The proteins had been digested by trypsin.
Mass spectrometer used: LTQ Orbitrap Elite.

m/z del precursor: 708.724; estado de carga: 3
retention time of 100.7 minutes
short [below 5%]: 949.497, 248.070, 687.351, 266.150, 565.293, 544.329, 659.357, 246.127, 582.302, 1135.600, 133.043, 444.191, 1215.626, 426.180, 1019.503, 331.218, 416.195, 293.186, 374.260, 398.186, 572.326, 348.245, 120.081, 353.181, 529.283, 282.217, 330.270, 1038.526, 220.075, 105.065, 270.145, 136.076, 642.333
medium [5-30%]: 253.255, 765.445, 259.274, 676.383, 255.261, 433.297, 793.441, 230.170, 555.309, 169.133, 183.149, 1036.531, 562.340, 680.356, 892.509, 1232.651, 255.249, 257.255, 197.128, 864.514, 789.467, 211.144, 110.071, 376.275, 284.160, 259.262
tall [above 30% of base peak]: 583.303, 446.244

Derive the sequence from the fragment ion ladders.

The uncharged mass of the precursor at m/z 708.724 (3+) is 2123.150 Da.

Reading the y ions from the C-terminus, with water plus a proton (19.018) as the start:
y1 376.275: +357.257 = K(+229.16)
y2 433.297: +57.022 = G
y3 562.340: +129.043 = E
y4 676.383: +114.043 = N
y5 789.467: +113.084 = L/I
y6 949.497: +160.030 = C(+57.02)
y7 1036.531: +87.034 = S
y8 1135.600: +99.069 = V
y9 1232.651: +97.051 = P
What is left from the last y ion to MH+: 891.51 = a stretch that the mass alone does not identify

b series, N-terminal residue first, counted from a proton (1.007):
b1 331.218: +330.211 = T with the terminal +229.16
b2 446.244: +115.026 = D
b3 583.303: +137.059 = H
b4 680.356: +97.053 = P
b5 793.441: +113.085 = L/I
b6 892.509: +99.068 = V

We match the spectrum to [TMT6plex]-TDHPLVPVSC[Carbamidomethyl]LNEGK[TMT6plex], calculated mass 2123.145 Da. The steps do not tell L from I, so the letters chosen there are not shown by the ladders.

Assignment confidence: very strong, 99%
Annotated peaks:
583.30 → b3
446.24 → b2
765.45 → a5
676.38 → y4
433.30 → y2
793.44 → b5
230.17 → intact tag
555.31 → a3
169.13 → int(VP-CO)
183.15 → int(PL-CO)
1036.53 → y7
562.34 → y3
680.36 → b4
892.51 → b6
1232.65 → y9
197.13 → int(VP)
864.51 → a6
789.47 → y5
211.14 → int(PL)
110.07 → imm H
376.28 → y1
284.16 → int(PVS)
949.50 → y6
248.07 → int(SC[Carbamidomethyl])
266.15 → int(PVS-H2O)
565.29 → b3-H2O
544.33 → y3-H2O
659.36 → y4-NH3
1135.60 → y8
133.04 → imm C(cam)
444.19 → int(PVSC[Carbamidomethyl])
1215.63 → y9-NH3
1019.50 → y7-NH3
331.22 → b1
220.08 → int(SC[Carbamidomethyl]-CO)